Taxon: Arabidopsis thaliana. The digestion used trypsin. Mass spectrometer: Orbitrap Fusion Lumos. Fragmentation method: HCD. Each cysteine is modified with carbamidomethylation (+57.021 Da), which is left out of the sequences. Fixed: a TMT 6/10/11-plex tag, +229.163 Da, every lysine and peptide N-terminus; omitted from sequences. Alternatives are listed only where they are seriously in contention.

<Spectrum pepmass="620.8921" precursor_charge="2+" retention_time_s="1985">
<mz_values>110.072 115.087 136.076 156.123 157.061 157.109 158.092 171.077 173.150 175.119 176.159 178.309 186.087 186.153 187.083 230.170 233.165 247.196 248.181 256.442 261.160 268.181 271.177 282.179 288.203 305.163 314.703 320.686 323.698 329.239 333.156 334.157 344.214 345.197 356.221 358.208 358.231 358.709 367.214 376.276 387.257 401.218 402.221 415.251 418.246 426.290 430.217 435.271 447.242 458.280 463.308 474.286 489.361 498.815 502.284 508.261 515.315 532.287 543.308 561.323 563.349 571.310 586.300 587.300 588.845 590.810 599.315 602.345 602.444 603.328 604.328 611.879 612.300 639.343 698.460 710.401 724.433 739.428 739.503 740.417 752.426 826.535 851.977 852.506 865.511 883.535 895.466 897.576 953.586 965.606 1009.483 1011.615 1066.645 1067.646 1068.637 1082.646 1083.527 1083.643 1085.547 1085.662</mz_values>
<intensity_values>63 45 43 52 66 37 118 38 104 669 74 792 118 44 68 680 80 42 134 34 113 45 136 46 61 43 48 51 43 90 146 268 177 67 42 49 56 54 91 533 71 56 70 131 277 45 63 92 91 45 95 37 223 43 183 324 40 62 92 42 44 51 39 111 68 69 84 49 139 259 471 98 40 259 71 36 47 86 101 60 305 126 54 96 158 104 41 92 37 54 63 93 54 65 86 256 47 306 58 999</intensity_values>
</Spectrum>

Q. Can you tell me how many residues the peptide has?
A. Its length is 7 residues.

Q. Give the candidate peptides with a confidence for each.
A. NASHLLK, probability 0.99

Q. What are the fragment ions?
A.
imm. H: 110.072
cleaved tag: 230.170
b1: 344.214
y1: 376.276
a2: 387.257
b2: 415.251
a3: 474.286
y2: 489.361
b3: 502.284
y3: 602.444
b4: 639.343
a5: 724.433
y4: 739.503
b5: 752.426
y5: 826.535
b6: 865.511
y6: 897.576
Probably co-isolated: QGQPVLITR [z=2] - y1 175.119, b3 543.308, y6 698.460, b5 739.428, y8 883.535, b7 965.606, b8 1066.645